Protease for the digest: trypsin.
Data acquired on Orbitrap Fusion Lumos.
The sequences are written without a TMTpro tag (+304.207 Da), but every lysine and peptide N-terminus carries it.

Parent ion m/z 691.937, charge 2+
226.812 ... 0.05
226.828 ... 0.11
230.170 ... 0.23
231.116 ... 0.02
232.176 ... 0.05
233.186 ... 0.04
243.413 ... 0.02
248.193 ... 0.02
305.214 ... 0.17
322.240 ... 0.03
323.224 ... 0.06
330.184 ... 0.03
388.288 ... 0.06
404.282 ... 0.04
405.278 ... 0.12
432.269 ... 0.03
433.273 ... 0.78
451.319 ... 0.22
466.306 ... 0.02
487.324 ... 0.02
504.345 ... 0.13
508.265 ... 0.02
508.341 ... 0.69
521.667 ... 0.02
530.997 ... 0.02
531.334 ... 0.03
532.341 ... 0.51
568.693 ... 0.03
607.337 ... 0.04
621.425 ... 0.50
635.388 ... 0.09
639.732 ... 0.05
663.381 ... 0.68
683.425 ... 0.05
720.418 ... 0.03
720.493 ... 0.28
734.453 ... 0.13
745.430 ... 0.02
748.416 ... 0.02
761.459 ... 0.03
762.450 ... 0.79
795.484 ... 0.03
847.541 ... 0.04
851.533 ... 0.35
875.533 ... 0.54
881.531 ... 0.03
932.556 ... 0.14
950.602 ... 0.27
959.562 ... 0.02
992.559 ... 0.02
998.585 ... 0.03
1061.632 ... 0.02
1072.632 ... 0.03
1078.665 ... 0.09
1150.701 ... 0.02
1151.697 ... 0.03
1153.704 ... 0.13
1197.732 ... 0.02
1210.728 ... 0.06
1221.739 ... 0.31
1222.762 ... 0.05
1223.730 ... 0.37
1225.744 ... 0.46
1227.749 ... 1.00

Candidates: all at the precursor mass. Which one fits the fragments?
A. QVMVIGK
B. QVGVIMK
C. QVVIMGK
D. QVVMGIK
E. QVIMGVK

A, namely QVMVIGK.

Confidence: 0.99
Assigned peaks: {"231.116": "internal-VM", "305.214": "tag ion", "330.184": "internal-VMV", "405.278": "a1", "433.273": "b1", "451.319": "y1", "504.345": "a2", "508.341": "y2", "532.341": "b2", "621.425": "y3", "635.388": "a3", "663.381": "b3", "683.425": "p-NH3^2+", "720.493": "y4", "734.453": "a4", "745.430": "b4-NH3", "762.450": "b4", "847.541": "a5", "851.533": "y5", "875.533": "b5", "932.556": "b6", "950.602": "y6"}